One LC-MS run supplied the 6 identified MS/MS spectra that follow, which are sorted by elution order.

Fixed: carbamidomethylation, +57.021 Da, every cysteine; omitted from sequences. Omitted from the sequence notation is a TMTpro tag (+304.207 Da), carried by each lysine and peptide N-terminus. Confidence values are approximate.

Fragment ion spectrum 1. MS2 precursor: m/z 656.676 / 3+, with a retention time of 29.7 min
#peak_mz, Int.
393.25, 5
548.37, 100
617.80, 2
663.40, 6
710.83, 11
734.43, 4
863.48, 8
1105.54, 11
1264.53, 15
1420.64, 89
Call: RAAEEEDEADPK
ID confidence: 0.90
Lower-ranked matches: none found
Modifications: only the fixed ones; Share of listed intensity explained: 92%; Backbone bonds with an ion: 4 of 11; Organism: Homo sapiens
Peaks accounted for:
548.37  y2
617.80  b8++
663.40  y3
710.83  b10++
734.43  y4
863.48  y5
1105.54  b7
1420.64  b10

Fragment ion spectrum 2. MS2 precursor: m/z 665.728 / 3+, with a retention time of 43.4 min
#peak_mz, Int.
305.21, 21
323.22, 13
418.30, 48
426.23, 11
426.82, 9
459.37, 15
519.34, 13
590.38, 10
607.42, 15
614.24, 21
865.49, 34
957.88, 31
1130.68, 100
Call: LTASSTPPTLDRK
ID confidence: 0.90
Lower-ranked matches: none found
Modifications: only the fixed ones; Share of listed intensity explained: 71%; Backbone bonds with an ion: 5 of 12; Organism: Homo sapiens
Peaks accounted for:
305.21  intact tag
418.30  b1
519.34  b2
590.38  b3
607.42  y2
865.49  b6
1130.68  y7

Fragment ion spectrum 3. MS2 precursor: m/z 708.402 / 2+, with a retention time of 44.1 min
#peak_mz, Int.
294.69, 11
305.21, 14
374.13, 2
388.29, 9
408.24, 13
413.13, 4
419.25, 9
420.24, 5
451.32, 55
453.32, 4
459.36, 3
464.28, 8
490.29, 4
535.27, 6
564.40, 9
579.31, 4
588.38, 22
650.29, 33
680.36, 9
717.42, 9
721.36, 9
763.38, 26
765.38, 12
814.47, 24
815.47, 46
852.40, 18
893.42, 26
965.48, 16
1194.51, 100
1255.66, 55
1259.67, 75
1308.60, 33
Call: NACAMLK
ID confidence: 0.95
Lower-ranked matches: none found
Modifications: only the fixed ones; Share of listed intensity explained: 20%; Backbone bonds with an ion: 5 of 6; Organism: Homo sapiens
Peaks accounted for:
305.21  intact tag
419.25  b1
451.32  y1
490.29  b2
564.40  y2
721.36  b4
852.40  b5
965.48  b6
Probable co-eluting peptide: DDDIEEGDLPEHK, 3+, precursor 707.36. Ions: b2 535.27, b3 650.29, y3 717.42, b4 763.38, y4 814.47

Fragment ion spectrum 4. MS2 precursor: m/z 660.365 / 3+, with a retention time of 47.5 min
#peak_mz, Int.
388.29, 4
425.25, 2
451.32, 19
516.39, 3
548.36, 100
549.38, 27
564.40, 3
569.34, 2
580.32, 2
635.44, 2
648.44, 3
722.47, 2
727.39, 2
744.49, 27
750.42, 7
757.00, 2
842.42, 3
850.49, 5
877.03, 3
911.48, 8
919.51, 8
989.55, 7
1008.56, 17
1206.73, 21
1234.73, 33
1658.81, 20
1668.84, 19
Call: STSFDRMQSALK
ID confidence: 0.90
Lower-ranked matches: none found
Modifications: only the fixed ones; Share of listed intensity explained: 10%; Backbone bonds with an ion: 7 of 11; Organism: Homo sapiens
Peaks accounted for:
451.32  y1
564.40  y2
569.34  y7++
580.32  b3
635.44  y3
722.47  y4
727.39  b4
842.42  b5

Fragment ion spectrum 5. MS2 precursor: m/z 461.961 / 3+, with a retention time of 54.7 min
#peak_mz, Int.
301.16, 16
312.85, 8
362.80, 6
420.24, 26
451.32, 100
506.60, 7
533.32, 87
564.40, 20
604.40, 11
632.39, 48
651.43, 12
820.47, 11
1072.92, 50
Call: DLVTSLK
ID confidence: 0.99
Lower-ranked matches: none found
Modifications: only the fixed ones; Share of listed intensity explained: 78%; Backbone bonds with an ion: 6 of 6; Organism: Homo sapiens
Peaks accounted for:
420.24  b1
451.32  y1
533.32  b2
564.40  y2
604.40  a3
632.39  b3
651.43  y3
820.47  b5

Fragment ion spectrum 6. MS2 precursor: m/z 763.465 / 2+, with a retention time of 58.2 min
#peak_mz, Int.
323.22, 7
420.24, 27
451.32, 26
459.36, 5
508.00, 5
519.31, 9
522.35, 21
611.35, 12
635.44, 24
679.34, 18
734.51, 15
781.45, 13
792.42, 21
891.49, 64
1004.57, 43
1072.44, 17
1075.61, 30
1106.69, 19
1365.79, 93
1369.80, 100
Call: DVCIVLAK
ID confidence: 0.99
Lower-ranked matches: none found
Modifications: only the fixed ones; Share of listed intensity explained: 56%; Backbone bonds with an ion: 7 of 7; Organism: Homo sapiens
Peaks accounted for:
420.24  b1
451.32  y1
519.31  b2
522.35  y2
635.44  y3
679.34  b3
734.51  y4
792.42  b4
891.49  b5
1004.57  b6
1075.61  b7
1106.69  y7

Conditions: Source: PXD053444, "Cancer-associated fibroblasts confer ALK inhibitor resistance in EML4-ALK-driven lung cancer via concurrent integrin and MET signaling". Organism(s): Homo sapiens. Recorded for this sample: run type: fraction series; extract: whole proteome (no phospho-enrichment); tmt channels: vehicle (DMSO) or ALK inhibitor (AL1), monoculture or coculture with fibroblasts, 4 replicates each; fraction: 19. The protease used was trypsin. Instrument used: Q Exactive.